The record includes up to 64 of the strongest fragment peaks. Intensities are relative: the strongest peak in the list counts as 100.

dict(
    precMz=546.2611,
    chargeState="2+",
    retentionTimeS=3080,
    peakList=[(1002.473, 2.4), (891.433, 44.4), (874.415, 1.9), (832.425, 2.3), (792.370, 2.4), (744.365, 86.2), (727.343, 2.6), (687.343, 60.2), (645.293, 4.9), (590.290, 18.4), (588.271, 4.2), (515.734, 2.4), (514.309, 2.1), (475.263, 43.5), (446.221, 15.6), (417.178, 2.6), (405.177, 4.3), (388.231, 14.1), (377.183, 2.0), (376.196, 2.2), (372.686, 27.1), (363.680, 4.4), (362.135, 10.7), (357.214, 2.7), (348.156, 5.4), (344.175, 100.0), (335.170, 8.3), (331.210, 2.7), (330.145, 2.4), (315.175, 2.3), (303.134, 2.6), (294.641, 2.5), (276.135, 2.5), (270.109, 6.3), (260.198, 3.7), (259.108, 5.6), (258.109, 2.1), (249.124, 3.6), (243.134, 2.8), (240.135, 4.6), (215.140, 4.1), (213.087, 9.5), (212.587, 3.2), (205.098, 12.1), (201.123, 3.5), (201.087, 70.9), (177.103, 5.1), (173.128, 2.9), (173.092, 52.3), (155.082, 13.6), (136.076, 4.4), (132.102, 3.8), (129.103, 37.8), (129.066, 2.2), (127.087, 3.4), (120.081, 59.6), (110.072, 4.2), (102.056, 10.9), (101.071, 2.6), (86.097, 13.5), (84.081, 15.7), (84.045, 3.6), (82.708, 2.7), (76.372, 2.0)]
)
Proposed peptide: AEFGPDSGGRV (99%)
Modifications: none
Elemental formula: C46H70N14O17
Theoretical neutral mass: 1090.5043 Da
Precursor error: +3.0 ppm
Matched intensity: 80%
Bonds covered: 7 of 10
Protein: YEATS domain-containing protein 4 (YEATS4, O95619)
Position in protein: 6-16
Order not shown by the fragments: A1-E2, G9-V11
Peak assignments:
84.045  E-18 immonium
102.056  E immonium
120.081  F immonium
127.087  internal-GP-28
155.082  internal-GP
173.092  a(2)
177.103  internal-FG-28
201.087  b(2)
205.098  internal-FG
213.087  internal-PD
270.109  internal-GPD
330.145  b(3)-18
331.210  y(3)
335.170  y(7)-18^2+
344.175  y(7)^2+
348.156  b(3)
363.680  y(8)-18^2+
372.686  y(8)^2+
377.183  a(4)
388.231  y(4)
405.177  b(4)
417.178  internal-FGPD
446.221  y(9)^2+
475.263  y(5)
590.290  y(6)
687.343  y(7)
727.343  y(8)-17
744.365  y(8)
891.433  y(9)
1002.473  y(10)-18

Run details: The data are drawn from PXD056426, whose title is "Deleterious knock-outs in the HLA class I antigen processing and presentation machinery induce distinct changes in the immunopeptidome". Biological source: Homo sapiens. Recorded for this sample: strain: HAP1; material: cultured cells; extract: HLA class I immunopeptides (W6/32 immunoprecipitation). No protease was used to prepare these peptides. MS instrument: Q Exactive HF | fragmentation: HCD.